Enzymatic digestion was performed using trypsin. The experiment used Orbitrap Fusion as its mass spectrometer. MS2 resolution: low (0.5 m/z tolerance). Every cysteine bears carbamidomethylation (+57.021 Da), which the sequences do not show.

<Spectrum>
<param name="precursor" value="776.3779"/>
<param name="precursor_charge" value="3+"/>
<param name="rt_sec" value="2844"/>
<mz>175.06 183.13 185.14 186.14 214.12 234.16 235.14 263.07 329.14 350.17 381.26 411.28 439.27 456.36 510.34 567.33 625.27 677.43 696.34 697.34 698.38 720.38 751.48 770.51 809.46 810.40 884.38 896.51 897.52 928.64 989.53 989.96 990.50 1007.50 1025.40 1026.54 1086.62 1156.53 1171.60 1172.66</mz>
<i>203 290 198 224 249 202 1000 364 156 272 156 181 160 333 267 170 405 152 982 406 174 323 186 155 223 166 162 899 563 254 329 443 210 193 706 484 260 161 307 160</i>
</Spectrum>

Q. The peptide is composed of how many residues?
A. The peptide is 21 residues long.

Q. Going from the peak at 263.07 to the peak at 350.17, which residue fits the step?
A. Between the peaks lies a gap of 87.10, matching serine (S), for which the residue mass is 87.03.

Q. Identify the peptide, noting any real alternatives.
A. DFSPILKDPSAMESIADEFSK [99%]

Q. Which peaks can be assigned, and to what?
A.
234.16,y2
235.14,a2
263.07,b2
350.17,b3
381.26,y3
510.34,y4
625.27,y5
696.34,y6
697.34,y6 M+1
770.51,precursor-H2O+++
809.46,y7
884.38,y16++
896.51,y8
897.52,y8 M+1
989.96,y18++
1007.50,y9-H2O
1025.40,y9
1026.54,y9 M+1
1156.53,y10
1171.60,b11
1172.66,b11 M+1

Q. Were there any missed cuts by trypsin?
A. n = 1; after K7.

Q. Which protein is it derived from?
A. Adenine phosphoribosyltransferase (apt, A9A3N4), residues 22 to 42.